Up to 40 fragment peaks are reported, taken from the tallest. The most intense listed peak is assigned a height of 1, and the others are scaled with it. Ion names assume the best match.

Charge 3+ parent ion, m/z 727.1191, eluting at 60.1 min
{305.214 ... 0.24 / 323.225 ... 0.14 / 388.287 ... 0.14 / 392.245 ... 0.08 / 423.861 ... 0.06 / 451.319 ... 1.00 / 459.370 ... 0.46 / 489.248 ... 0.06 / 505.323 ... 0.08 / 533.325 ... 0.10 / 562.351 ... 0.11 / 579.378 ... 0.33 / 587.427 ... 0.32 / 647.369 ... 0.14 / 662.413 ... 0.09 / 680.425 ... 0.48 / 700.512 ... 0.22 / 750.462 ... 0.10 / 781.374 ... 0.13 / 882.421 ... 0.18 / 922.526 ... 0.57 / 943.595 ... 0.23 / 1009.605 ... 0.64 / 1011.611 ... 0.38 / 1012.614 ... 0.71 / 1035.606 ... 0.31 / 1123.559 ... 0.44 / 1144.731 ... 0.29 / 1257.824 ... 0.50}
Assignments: 305.214 [whole tag], 392.245 [b1], 451.319 [y1], 505.323 [b2], 562.351 [y2-NH3], 579.378 [y2], 662.413 [y3-H2O], 680.425 [y3], 750.462 [b11 2+], 922.526 [y5], 1035.606 [y6], 1144.731 [b8], 1257.824 [b9]
Proposed sequence: [TMTpro]-SIARVLTVINQTQK[TMTpro]
Probability correct: 99%
Mods: a TMTpro tag on the N-terminus and a TMTpro tag on K14 | Calculated mass: 2178.3345 Da | Explained intensity: 49% | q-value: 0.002 | Protein: Large ribosomal subunit protein uL29 (RPL35, P42766) | Taxon: Homo sapiens | Measured neutral mass: 2178.335 Da | Order not fixed by the main ion series: A3-V8, N10-Q11

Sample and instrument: Origin (species): Homo sapiens. The proteins were cleaved with trypsin. The instrument used was Q Exactive.